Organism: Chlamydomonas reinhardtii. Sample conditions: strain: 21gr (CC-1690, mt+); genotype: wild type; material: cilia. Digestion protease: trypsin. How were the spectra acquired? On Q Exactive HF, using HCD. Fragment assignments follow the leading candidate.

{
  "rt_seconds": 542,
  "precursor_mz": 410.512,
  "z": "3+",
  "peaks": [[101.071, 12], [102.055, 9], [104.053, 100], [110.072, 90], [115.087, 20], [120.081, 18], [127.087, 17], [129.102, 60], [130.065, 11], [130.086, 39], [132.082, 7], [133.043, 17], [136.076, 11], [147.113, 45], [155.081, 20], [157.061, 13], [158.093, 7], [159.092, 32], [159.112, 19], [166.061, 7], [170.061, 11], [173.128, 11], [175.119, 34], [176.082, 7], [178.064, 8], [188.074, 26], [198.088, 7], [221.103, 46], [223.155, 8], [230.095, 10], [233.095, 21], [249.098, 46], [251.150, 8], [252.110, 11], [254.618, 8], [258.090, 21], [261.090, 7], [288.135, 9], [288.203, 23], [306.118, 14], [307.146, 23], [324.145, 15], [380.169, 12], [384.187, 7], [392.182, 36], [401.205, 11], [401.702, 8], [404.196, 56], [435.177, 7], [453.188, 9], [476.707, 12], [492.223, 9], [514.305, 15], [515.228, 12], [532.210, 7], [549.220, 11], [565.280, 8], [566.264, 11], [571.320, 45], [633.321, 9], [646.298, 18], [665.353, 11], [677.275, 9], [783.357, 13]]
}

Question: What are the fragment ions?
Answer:
ion	m/z
imm(Q)	101.071
imm(E)	102.055
imm(M)	104.053
imm(H)	110.072
y1-18	129.102
y1-17	130.086
imm(C(cam))	133.043
y1	147.113
imm(W)	159.092
internal PC[+57.0215]-28	230.095
a2	233.095
internal HN	252.110
internal PC[+57.0215]	258.090
b2	261.090
y2	307.146
internal WH	324.145
internal HNQ	380.169
y6(2+)	392.182
y3	404.196
b7-18(2+)	453.188
y7-17(2+)	476.707
y4-17	515.228
y5	646.298
y6	783.357

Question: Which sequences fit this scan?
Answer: MEWHNQPC[+57.0215]K, probability 99%

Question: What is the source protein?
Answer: Dynein regulatory complex subunit 7 (DRC7, A8JAM0), residues 335 to 343; the same sequence is also encoded elsewhere (other genes: 1).